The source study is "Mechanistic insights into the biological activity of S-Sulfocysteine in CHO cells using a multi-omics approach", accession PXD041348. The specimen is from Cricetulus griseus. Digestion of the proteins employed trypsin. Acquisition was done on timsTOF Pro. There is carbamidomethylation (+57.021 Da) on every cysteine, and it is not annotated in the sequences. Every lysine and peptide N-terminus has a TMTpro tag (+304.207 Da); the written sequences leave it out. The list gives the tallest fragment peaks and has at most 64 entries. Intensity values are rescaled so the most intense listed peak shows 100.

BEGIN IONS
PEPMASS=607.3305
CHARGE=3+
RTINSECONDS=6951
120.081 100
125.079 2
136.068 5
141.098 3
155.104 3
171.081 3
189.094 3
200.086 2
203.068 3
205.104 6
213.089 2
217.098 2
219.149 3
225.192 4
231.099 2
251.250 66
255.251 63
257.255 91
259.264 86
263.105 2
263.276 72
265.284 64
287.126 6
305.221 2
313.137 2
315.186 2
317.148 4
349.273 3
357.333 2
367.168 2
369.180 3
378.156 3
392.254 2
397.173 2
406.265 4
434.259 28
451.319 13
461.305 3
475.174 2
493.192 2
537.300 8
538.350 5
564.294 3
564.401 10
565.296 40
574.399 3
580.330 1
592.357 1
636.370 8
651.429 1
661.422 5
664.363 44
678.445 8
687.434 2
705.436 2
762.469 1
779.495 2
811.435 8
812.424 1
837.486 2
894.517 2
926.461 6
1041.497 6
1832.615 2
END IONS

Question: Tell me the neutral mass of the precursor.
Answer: 1818.970 Da, from (m/z − 1.00728) × 3.

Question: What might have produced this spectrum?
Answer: EMVFDDTNLK (0.99)

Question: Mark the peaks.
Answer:
120.08  imm F
406.27  a_1
434.26  b_1
451.32  y_1
537.30  a_2
564.40  y_2
565.30  b_2
636.37  a_3
661.42  y_3-NH3
664.36  b_3
678.45  y_3
762.47  y_4-NH3
779.50  y_4
811.44  b_4
894.52  y_5
926.46  b_5
1041.50  b_6